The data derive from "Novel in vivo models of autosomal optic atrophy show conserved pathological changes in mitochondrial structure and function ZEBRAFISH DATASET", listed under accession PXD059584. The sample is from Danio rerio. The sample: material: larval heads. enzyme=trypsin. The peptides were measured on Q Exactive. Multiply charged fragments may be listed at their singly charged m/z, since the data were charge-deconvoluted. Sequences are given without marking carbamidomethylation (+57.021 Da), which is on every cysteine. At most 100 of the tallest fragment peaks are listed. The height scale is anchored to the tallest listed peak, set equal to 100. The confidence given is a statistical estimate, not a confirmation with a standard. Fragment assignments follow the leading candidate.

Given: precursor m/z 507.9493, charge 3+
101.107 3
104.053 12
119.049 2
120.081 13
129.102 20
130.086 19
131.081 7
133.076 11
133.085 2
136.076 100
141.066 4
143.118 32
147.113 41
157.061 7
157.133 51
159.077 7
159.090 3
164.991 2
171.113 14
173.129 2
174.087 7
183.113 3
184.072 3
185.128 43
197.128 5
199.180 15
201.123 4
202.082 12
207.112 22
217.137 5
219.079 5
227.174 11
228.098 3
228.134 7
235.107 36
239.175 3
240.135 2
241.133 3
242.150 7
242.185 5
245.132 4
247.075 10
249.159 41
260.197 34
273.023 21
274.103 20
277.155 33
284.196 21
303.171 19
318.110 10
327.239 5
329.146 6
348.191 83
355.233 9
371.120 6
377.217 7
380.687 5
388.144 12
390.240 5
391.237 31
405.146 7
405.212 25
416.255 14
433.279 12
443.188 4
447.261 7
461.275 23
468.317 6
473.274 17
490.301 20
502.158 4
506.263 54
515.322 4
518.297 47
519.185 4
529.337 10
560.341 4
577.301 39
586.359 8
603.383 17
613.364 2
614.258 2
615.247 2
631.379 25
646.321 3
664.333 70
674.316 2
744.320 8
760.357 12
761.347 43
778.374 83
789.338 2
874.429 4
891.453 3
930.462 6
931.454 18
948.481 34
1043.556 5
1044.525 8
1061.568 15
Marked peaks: immonium K (101.11) | immonium M (104.05) | y1-18 (129.10) | y1-17 (130.09) | internal SA-28 (131.08) | immonium Y (136.08) | internal SA-18 (141.07) | internal LG-28 (143.12) | y1 (147.11) | a2 (157.13) | internal SA (159.08) | internal LG (171.11) | internal NS-28 (174.09) | internal NS-18 (184.07) | b2 (185.13) | internal LL-28 (199.18) | internal NS (202.08) | internal AY-28 (207.11) | internal ML-28 (217.14) | internal DM-28 (219.08) | internal LL (227.17) | internal LN (228.13) | internal AY (235.11) | y2-18 (242.19) | internal ML (245.13) | internal DM (247.08) | internal YL-28 (249.16) | y2 (260.20) | internal SAD (274.10) | internal YL (277.16) | internal LLG (284.20) | internal ADM (318.11) | b3 (348.19) | y7-18^2 (380.69) | internal NSAD (388.14) | internal YLL (390.24) | y3 (391.24) | internal SADM (405.15) | a4 (433.28) | internal YLLG (447.26) | b4 (461.28) | y4 (506.26) | y5 (577.30) | a6 (603.38) | b6 (631.38) | y6-18 (646.32) | y6 (664.33) | y7-17 (761.35) | y7 (778.37) | y8-17 (874.43) | y8 (891.45) | y9-18 (930.46) | y9-17 (931.45) | y9 (948.48) | y10-18 (1043.56) | y10 (1061.57)
What it could be:
- IAYLLGLNSADMLK (prob. 99%)
Modifications: none
Formula: C69H116N16O20S
Calculated monoisotopic mass: 1520.8273 Da
Precursor error: -0.8 ppm
Share of listed intensity explained: 78%
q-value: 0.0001
Precursor neutral mass: 1520.826 Da
Order taken from the database: I1-A2